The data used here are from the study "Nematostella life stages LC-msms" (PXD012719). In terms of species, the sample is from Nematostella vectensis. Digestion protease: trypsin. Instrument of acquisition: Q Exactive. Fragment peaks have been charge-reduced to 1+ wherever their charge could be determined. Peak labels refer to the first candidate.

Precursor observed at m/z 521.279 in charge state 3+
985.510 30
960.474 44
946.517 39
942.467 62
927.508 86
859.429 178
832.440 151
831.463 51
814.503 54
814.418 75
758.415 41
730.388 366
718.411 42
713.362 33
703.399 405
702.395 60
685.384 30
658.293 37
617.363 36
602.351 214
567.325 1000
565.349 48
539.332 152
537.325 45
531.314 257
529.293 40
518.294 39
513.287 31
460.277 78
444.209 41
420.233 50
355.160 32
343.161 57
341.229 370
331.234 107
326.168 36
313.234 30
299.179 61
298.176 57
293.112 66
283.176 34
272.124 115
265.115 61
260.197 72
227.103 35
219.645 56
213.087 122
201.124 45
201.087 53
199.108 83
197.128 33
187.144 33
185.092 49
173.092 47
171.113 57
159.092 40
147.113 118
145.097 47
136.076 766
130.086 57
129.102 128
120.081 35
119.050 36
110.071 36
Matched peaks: 567.325 b5; 136.076 imm(Y); 703.399 y7; 341.229 b3; 730.388 b6; 531.314 y5; 602.351 y6; 859.429 b7; 539.332 a5; 832.440 y8; 129.102 y1-H2O; 147.113 y1; 272.124 internal AAE; 331.234 y3; 199.108 internal PE-CO; 460.277 y4; 260.197 y2; 293.112 internal EY; 942.467 b8-H2O; 702.395 a6; 130.086 y1-NH3; 343.161 internal AAEA; 219.645 b4^2+; 201.087 internal AE; 173.092 internal TA; 145.097 internal TA-CO; 960.474 b8; 227.103 internal PE; 713.362 b6-NH3; 313.234 a3; 685.384 y7-H2O
Putative peptide: RLAPEYETAAEALK
Probability: 99%
PTMs: none | Monoisotopic mass: 1560.8148 Da | Share of listed intensity explained: 77% | Bond coverage: 11 of 13 | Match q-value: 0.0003 | Precursor neutral mass: 1560.815 Da | Residues whose order the peaks leave open: R1-A3